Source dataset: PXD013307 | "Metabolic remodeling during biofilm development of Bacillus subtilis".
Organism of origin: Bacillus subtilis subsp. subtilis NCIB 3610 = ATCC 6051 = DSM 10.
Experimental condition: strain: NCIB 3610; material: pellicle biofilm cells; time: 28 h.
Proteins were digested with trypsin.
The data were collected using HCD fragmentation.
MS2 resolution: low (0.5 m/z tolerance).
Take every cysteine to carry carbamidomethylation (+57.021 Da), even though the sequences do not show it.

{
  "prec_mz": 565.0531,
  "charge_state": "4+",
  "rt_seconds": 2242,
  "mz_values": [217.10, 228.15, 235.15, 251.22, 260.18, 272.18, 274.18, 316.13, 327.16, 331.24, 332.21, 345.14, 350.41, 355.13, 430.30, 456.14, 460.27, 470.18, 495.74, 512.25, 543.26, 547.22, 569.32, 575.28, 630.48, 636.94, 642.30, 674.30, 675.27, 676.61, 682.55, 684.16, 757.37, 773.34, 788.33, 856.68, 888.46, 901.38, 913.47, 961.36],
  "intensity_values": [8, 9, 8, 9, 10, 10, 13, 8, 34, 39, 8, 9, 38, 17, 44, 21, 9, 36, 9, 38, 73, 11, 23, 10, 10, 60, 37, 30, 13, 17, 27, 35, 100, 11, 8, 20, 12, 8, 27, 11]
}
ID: VLHPVCGKPMVEHVVDEALK - confident, 99%
Mods: only the fixed ones
Calculated monoisotopic mass: 2256.1759 Da
Precursor error: +3.3 ppm
Intensity explained: 34%
Cleavages seen: 10 of 19
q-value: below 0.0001
Precursor neutral mass: 2256.183 Da
Assignments: 260.18 y2+ | 331.24 y3+ | 350.41 b3+ | 460.27 y4+ | 495.74 b13+++ | 575.28 y5+ | 636.94 y17+++ | 674.30 y6+ | 675.27 y6+ isotope | 682.55 y18+++ | 684.16 y12++ | 773.34 y7+ | 856.68 y15++